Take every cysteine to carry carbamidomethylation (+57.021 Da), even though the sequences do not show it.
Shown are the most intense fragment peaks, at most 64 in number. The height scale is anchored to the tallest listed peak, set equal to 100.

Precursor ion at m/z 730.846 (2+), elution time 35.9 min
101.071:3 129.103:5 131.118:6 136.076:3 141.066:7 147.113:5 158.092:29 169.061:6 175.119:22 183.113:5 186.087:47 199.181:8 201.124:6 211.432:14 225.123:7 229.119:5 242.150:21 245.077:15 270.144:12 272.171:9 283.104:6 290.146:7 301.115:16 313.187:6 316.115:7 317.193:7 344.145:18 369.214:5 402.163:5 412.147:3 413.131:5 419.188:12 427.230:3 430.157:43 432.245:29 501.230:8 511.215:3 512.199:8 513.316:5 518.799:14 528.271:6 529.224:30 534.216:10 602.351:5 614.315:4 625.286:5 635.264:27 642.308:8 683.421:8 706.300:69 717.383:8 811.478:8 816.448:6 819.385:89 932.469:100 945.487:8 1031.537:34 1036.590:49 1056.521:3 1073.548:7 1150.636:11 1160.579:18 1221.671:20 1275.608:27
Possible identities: {"NADEVILATDEDR": "99%"}
Modifications: none; Elemental formula: C59H97N17O26; Calculated monoisotopic mass: 1459.6791 Da; Intensity explained: 69%; Source protein: DNA topoisomerase 1 (topA, P73810); Location: 86-98; Order not shown by the fragments: N1-A2
Ion assignments: {"932.469": "y8", "819.385": "y7", "706.300": "y6", "186.087": "b2", "430.157": "b4", "1031.537": "y9", "529.224": "b5", "158.092": "a2", "635.264": "y5", "1275.608": "y11", "175.119": "y1", "344.145": "DEV internal", "1160.579": "y10", "301.115": "b3", "245.077": "DE internal", "419.188": "y3", "534.216": "y4", "501.230": "a5", "512.199": "b5-NH3", "642.308": "b6", "290.146": "y2", "316.115": "ADE internal", "283.104": "b3-H2O", "201.124": "EV-CO internal", "169.061": "b2-NH3", "413.131": "b4-NH3", "625.286": "b6-NH3", "229.119": "EV internal", "402.163": "y3-NH3", "614.315": "a6", "412.147": "b4-H2O", "511.215": "b5-H2O"}

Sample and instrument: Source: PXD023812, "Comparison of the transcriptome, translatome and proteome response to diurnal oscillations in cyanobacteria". Origin (species): Synechocystis sp. PCC 6803 substr. GT-I. Conditions of this sample: strain: PCC 6803 substrain GT-I; material: cells; medium: BG-11; setting: turbidostat photobioreactor, artificial day-night light regime, 7% CO2. Peptides were generated by digestion with trypsin. How were the spectra acquired? On Q Exactive HF, using HCD.